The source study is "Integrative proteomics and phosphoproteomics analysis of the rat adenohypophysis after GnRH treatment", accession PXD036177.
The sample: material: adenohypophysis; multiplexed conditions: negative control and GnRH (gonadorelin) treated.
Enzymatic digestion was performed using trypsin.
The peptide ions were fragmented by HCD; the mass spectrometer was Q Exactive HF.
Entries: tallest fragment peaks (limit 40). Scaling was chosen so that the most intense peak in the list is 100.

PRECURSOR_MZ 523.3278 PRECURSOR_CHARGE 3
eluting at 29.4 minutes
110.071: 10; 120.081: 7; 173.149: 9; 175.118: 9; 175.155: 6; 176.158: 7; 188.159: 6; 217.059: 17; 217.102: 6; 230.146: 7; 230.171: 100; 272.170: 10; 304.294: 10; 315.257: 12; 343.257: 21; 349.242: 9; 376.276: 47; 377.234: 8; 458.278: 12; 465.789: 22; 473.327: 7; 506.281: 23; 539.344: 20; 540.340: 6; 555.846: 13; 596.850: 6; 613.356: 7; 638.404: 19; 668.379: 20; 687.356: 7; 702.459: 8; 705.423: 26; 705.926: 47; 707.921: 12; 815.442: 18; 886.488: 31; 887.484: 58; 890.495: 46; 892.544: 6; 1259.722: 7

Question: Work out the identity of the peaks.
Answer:
230.171 tag ion
315.257 a1
343.257 b1
376.276 y1
458.278 b2
465.789 b4 2+
555.846 y5 2+
596.850 b6 2+
613.356 y6 2+
638.404 y3

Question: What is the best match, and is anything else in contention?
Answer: [+229.1629]-LDK[+229.1629]DYVK[+229.1629]
Confidence: probable

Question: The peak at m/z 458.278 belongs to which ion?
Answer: The peak at m/z 458.278 is the ion b2, which here means the first 2 residues (LD), charge 1+.